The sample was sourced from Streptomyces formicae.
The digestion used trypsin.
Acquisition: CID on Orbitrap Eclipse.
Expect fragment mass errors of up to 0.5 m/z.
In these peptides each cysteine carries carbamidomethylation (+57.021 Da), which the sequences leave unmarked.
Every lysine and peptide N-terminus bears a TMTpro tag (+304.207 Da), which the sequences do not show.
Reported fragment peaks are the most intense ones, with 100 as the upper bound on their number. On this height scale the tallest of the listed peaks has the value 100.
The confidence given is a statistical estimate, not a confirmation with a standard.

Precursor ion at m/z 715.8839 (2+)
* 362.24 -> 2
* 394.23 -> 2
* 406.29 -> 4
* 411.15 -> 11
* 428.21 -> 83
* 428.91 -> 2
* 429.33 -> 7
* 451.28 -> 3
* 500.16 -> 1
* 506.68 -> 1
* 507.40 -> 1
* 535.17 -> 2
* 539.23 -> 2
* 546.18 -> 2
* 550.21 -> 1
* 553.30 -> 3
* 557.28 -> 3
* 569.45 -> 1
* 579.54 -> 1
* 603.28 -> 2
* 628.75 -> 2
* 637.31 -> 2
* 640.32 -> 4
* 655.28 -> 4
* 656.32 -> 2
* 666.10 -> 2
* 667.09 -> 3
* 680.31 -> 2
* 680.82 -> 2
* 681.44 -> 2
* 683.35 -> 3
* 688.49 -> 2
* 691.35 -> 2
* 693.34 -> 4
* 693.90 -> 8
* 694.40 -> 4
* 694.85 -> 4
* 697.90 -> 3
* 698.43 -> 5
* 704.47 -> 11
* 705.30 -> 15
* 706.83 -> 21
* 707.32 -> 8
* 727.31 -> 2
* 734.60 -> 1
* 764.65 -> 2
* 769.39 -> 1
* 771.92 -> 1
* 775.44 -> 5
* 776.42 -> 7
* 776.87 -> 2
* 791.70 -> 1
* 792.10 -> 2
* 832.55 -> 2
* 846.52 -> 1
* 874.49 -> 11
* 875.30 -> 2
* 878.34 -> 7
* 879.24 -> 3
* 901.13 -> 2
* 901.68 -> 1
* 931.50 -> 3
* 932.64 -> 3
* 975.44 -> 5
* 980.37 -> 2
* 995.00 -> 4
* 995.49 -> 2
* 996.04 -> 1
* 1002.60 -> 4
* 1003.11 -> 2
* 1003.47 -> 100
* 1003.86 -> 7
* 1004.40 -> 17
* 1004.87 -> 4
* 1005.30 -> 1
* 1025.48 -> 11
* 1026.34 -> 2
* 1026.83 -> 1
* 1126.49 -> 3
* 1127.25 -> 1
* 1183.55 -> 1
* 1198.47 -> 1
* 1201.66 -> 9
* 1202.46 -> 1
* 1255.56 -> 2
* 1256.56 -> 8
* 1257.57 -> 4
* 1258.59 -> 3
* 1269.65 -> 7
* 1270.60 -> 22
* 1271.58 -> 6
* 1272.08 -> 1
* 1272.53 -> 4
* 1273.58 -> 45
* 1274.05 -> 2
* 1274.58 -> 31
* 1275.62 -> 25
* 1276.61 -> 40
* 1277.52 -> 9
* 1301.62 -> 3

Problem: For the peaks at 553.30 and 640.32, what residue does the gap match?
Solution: The gap amounts to 87.02; the matching residue is serine (S) at residue mass 87.03.

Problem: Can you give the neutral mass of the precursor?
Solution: Result 1429.753 Da; calc: (m/z − 1.00728) × 2.

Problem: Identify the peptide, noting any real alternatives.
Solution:
1. TFSAYEPGVR [99%]

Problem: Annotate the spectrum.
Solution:
b(1) 406.29
y(4)-NH3 411.15
y(4) 428.21
b(2) 553.30
y(5) 557.28
b(3) 640.32
a(4) 683.35
b(4)-H2O 693.34
parent-H2O²⁺ 706.83
b(5) 874.49
b(5) 13C 875.30
y(8) 878.34
y(8) 13C 879.24
a(6) 975.44
b(6) 1003.47
y(9) 1025.48
y(9) 13C 1026.34
b(9) 1256.56
b(9) 13C 1257.57

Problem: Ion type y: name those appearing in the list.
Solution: y4, y5, y8 and y9.